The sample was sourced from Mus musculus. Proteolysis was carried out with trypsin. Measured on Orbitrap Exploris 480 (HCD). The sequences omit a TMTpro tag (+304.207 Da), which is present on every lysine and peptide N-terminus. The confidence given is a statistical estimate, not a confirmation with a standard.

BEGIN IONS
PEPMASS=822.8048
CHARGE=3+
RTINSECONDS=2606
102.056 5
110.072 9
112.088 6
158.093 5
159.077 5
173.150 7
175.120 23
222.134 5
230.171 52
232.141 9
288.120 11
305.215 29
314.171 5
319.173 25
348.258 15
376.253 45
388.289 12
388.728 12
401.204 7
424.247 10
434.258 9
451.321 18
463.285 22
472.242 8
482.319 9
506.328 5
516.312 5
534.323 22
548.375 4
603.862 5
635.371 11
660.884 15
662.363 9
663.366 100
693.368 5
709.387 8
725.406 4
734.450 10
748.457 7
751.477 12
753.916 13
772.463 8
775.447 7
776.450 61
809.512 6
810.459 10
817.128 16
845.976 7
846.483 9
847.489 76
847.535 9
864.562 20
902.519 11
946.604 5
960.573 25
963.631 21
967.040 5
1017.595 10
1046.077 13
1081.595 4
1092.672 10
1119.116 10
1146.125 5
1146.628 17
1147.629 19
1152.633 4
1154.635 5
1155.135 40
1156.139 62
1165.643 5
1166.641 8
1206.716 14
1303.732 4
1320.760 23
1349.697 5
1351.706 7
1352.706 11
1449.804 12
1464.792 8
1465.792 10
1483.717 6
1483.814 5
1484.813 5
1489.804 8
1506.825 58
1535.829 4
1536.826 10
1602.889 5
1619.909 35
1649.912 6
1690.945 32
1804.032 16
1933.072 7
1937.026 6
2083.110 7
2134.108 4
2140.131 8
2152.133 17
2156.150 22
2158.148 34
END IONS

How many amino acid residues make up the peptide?
Its length is 18 residues.

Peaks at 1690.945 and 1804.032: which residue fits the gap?
It works out to 113.087, which fits leucine or isoleucine (L/I) (residue mass 113.084).

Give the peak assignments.
175.120,y1 +R
232.141,y2 +G
319.173,y3 +S
751.477,y4 +K
864.562,y5 +L
963.631,y6 +V
482.319,y6 2+
1092.672,y7 +E
1206.716,y8 +N
603.862,y8 2+
1320.760,y9 +N
660.884,y9 2+
1449.804,y10 +E
725.406,y10 2+
1506.825,y11 +G
753.916,y11 2+
1619.909,y12 +L
810.459,y12 2+
1690.945,y13 +A
845.976,y13 2+
1804.032,y14 +L
902.519,y14 2+
1933.072,y15 +E
967.040,y15 2+
1046.077,y17 2+ +SA
376.253,b1 +A
463.285,b2 +S
534.323,b3 +A
663.366,b4 +E
776.450,b5 +L
847.489,b6 +A
960.573,b7 +L
1017.595,b8 +G
1146.628,b9 +E
158.093,y1-NH3
734.450,y4-NH3
847.535,y5-NH3
946.604,y6-NH3
1303.732,y9-NH3
1489.804,y11-NH3
1602.889,y12-NH3
516.312,b3-H2O
348.258,a1
506.328,a3
635.371,a4
748.457,a5
817.128,parent-NH3 3+
159.077,internal-SA
288.120,internal-SAE
314.171,internal-AEL
401.204,internal-SAEL
102.056,Imm-E
112.088,Imm-R-NH3
305.215,intact tag
846.483,y13 2+ isotope
1147.629,b9 isotope

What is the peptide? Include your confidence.
ASAELALGENNEVLKSGR
Assignment confidence: near certain

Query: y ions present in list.
y1, y2, y3, y4, y5, y6, y7, y8, y9, y10, y11, y12, y13, y14, y15 and y17.